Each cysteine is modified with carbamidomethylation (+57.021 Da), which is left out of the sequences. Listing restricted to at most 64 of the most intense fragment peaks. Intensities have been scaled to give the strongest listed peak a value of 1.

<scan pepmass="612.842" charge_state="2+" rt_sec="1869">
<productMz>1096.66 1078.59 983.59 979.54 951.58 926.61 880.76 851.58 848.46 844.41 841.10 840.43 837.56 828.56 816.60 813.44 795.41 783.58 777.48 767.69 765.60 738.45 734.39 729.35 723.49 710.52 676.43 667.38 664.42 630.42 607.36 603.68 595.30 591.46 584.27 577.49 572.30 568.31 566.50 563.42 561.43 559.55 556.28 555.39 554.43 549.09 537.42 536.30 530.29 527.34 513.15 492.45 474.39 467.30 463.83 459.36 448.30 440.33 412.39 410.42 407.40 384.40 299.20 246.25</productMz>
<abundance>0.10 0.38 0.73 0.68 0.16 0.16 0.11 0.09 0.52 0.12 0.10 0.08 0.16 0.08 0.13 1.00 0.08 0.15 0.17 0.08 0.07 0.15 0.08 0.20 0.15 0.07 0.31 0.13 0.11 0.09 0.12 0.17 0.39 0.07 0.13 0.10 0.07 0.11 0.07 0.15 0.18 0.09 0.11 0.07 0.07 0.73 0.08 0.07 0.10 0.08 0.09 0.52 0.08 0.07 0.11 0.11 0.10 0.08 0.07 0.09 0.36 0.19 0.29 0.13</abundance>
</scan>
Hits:
1) GAIGIHDLAMVK: 99%
PTMs: none | Chemical formula: C54H93N15O15S | Monoisotopic mass: 1223.6696 Da | Bond coverage: 11 of 11 | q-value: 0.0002 | Measured neutral mass: 1223.669 Da
Assignments: [(813.44, "y7"), (549.09, "y10 2+"), (983.59, "y9"), (979.54, "b10"), (848.46, "b9"), (492.45, "y9 2+"), (1078.59, "b11"), (407.40, "y7 2+"), (676.43, "y6"), (299.20, "b4"), (561.43, "y5"), (777.48, "b8"), (926.61, "y8"), (951.58, "a10"), (584.27, "y11 2+"), (246.25, "y2"), (664.42, "b7"), (463.83, "y8 2+"), (448.30, "y4"), (1096.66, "y10"), (795.41, "y7-H2O"), (412.39, "b5")]

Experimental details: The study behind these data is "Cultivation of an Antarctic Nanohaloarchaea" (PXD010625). Recorded for this sample: run type: fraction series; organism: Candidatus Nanohaloarchaeum antarcticus with Halorubrum lacusprofundi (enrichment co-culture); material: cells (whole cell protein extract); extract: SDS-PAGE gel slice, in-gel trypsin digest; fraction: gel slice 95-175 kDa. For digestion, trypsin was used. Instrument for these spectra: Orbitrap Fusion Lumos. Fragments were measured at unit resolution, so match them within 0.5 m/z.